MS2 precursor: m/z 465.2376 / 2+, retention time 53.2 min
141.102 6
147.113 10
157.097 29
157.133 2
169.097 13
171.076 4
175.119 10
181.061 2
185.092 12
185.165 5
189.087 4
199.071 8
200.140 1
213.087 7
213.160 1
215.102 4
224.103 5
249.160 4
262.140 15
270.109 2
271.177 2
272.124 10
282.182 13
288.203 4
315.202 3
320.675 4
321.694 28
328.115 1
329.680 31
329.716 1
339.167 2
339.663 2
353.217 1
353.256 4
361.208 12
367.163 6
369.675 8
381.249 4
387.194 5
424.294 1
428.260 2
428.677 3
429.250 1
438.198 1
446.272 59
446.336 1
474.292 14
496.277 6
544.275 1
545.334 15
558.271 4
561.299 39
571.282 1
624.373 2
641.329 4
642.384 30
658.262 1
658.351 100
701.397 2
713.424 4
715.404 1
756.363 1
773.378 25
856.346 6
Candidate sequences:
#1 GVDPDGTLR (0.99)
Elemental formula: C38H64N12O15
Theoretical neutral mass: 928.4614 Da
Bond coverage: 6 of 8
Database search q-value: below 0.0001
From protein: Phenylalanine--tRNA ligase beta subunit (pheT, Q6MMJ1)
Residues: 368-376
Organism: Bdellovibrio bacteriovorus
Measured neutral mass: 928.461 Da
Stretches of unproven order: G1-V2, G6-T7
What each peak is: 175.119 [y1]; 288.203 [y2]; 446.272 [y4]; 561.299 [y5]; 658.351 [y6]; 329.680 [y6²⁺]; 773.378 [y7]; 387.194 [y7²⁺]; 157.097 [b2]; 272.124 [b3]; 271.177 [y2-NH3]; 428.260 [y4-H2O]; 429.250 [y4-NH3]; 544.275 [y5-NH3]; 641.329 [y6-NH3]; 320.675 [y6-H2O²⁺]; 185.092 [int DP-CO]; 213.087 [int DP]; 215.102 [int VD]; 270.109 [int PDG]; 328.115 [int DPD]
Probably mixed in: ESAPALVDK (2+), giving 147.113 [y1]; 262.140 [y2]; 361.208 [y3]; 474.292 [y4]; 642.384 [y6]; 713.424 [y7]

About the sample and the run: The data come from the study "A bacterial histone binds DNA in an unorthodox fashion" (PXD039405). Sample conditions: organism: Bdellovibrio bacteriovorus; material: cells; extract: whole cell extract; method: Q Exactive, HCD, 120 min gradient. Cleavage enzyme: trypsin. Which fragmentation method? HCD.